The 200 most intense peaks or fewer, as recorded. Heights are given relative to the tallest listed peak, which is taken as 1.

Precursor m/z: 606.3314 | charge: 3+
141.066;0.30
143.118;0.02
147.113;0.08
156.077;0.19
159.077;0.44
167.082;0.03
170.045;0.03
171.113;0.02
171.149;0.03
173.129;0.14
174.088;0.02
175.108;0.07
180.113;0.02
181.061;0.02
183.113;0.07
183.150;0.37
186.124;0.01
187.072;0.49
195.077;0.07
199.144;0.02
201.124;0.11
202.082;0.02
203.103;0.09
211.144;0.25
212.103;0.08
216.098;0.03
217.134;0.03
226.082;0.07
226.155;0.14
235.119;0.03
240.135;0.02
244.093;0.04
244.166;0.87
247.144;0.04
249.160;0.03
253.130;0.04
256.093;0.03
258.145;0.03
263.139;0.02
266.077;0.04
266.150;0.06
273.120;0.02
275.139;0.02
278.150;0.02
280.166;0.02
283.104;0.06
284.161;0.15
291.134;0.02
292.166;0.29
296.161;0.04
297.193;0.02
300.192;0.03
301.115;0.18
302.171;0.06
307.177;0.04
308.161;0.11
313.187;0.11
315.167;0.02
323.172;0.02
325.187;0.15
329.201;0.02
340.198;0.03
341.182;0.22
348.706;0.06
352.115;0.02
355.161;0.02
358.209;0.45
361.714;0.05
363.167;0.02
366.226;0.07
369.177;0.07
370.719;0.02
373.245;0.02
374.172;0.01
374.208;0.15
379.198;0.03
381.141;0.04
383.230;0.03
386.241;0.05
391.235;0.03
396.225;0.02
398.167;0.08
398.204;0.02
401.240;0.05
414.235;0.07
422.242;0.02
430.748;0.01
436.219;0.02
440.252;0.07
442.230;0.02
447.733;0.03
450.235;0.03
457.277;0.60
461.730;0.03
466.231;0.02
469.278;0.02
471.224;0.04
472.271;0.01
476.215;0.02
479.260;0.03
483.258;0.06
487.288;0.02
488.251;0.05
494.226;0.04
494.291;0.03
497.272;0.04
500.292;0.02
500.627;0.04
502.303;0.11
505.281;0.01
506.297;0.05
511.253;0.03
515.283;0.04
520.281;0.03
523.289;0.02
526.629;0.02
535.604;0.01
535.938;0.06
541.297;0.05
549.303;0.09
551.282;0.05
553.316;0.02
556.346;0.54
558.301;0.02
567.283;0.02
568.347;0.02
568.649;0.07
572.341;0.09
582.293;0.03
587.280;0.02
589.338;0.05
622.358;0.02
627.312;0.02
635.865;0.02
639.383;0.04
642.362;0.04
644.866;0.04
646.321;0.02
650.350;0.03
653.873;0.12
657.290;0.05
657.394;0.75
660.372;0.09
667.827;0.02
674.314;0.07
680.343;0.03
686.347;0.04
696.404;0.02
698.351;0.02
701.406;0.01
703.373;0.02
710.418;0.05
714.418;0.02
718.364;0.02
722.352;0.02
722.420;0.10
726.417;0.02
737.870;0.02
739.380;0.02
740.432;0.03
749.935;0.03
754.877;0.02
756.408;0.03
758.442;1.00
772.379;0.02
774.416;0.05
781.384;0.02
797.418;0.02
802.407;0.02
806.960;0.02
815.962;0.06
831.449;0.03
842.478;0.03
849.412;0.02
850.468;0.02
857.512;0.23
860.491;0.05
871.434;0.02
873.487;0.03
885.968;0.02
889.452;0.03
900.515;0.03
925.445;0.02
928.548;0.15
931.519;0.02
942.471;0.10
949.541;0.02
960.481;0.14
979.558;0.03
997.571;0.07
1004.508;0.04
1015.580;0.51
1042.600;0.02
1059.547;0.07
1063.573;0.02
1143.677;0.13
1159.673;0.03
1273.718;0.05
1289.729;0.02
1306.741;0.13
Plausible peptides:
#1 GENPIYKSAVTTVVNPK	99%
Mods: none
Precursor mass error: -0.4 ppm
Explained intensity: 75%
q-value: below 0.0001
From protein: Integrin beta-1 (Itgb1, P09055)
Species: Mus musculus
Residues the ladder does not order: G1-E2
Fragment matches:
ion	m/z
internal-AV-28	143.118
y1	147.113
a2	159.077
internal-AV	171.113
internal-VV-28	171.149
internal-VT-28	173.129
internal-TT-28	175.108
internal-VT-18	183.113
internal-PI-28	183.150
b2	187.072
internal-VV	199.144
internal-VT	201.124
internal-TT	203.103
internal-PI	211.144
internal-NP	212.103
internal-EN-28	216.098
internal-EN-18	226.082
y2-18	226.155
internal-SAV-18	240.135
internal-EN	244.093
y2	244.166
internal-SAV	258.145
a3	273.120
b3-18	283.104
internal-VTT-18	284.161
internal-YK	292.166
internal-TVV	300.192
b3	301.115
internal-VTT	302.171
internal-VVN	313.187
internal-NPI	325.187
y6^2+	329.201
y3-18	340.198
y3-17	341.182
y3	358.209
y7-18^2+	370.719
internal-PIY	374.208
internal-YKS	379.198
b4-17	381.141
internal-KSAV	386.241
b4	398.167
internal-VTTV	401.240
internal-TVVN	414.235
b8-18^2+	436.219
y4-17	440.252
internal-YKSA	450.235
y4	457.277
a5	483.258
internal-NPIY	488.251
b5-17	494.226
internal-PIYK	502.303
y14^3+	506.297
b5	511.253
y5	556.346
y11^2+	572.341
internal-PIYKS	589.338
y6-18	639.383
y12-18^2+	644.866
a6	646.321
y12^2+	653.873
b6-17	657.290
y6	657.394
internal-PIYKSA	660.372
b6	674.314
y13-18^2+	701.406
y13^2+	710.418
y7-18	740.432
y14-18^2+	749.935
y7	758.442
a7	774.416
b7	802.407
y15-18^2+	806.960
y15^2+	815.962
y8	857.512
b8-18	871.434
y9	928.548
b9-18	942.471
b9	960.481
y10-18	997.571
y10	1015.580
b10	1059.547
y11	1143.677
y12	1306.741

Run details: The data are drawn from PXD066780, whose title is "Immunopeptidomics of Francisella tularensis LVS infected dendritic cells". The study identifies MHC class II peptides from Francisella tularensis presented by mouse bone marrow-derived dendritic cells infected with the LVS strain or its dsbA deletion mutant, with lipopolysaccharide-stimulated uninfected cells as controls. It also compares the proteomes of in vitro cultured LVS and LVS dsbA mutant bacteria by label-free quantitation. Which protease was used? None; the peptides were measured undigested. The spectra were recorded on Q Exactive.